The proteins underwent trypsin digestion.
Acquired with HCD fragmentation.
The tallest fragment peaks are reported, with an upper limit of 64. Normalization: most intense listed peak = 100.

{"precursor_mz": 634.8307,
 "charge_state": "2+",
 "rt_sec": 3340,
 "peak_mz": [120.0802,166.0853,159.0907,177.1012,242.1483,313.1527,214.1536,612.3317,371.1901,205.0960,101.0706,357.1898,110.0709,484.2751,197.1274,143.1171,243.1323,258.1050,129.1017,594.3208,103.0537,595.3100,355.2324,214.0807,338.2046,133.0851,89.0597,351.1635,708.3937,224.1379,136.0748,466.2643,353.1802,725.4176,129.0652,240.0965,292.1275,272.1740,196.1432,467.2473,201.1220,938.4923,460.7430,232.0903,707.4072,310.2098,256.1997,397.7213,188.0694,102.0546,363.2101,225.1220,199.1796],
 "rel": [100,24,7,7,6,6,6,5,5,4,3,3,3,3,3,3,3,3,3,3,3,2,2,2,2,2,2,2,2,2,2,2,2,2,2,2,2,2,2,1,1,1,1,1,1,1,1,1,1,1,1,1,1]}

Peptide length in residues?
Residue count: 11.

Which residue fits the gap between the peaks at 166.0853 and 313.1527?
The spacing comes out at 147.0674. That corresponds to phenylalanine (F), residue mass 147.0684.

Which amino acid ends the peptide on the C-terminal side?
Residue: phenylalanine (F).

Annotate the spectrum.
y1 = 166.0853, y2 = 313.1527, b2 = 242.1483, b3 = 355.2324, b4 = 484.2751, b5 = 612.3317, b6 = 725.4176, b2-H2O = 224.1379, b2-NH3 = 225.1220, b3-NH3 = 338.2046, b4-H2O = 466.2643, b4-NH3 = 467.2473, b5-H2O = 594.3208, b5-NH3 = 595.3100, b6-H2O = 707.4072, b6-NH3 = 708.3937, b9-H2O = 938.4923, a1 = 101.0706, a2 = 214.1536, internal GF-CO = 177.1012, internal LS = 201.1220, internal GF = 205.0960, internal SSG-H2O = 214.0807, internal SSG = 232.0903, internal EQ-H2O = 240.0965, internal IE = 243.1323, internal EQ = 258.1050, internal SGF = 292.1275, internal IEQ-H2O = 353.1802, internal IEQ = 371.1901, imm. E = 102.0546, imm. F = 120.0802

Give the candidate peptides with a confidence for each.
QIIEQLSSGFF (99%)

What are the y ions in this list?
y1 and y2.

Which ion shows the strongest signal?
Peak at m/z 120.0802, assigned imm. F: the immonium ion of phenylalanine.

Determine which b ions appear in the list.
b2, b3, b4, b5 and b6.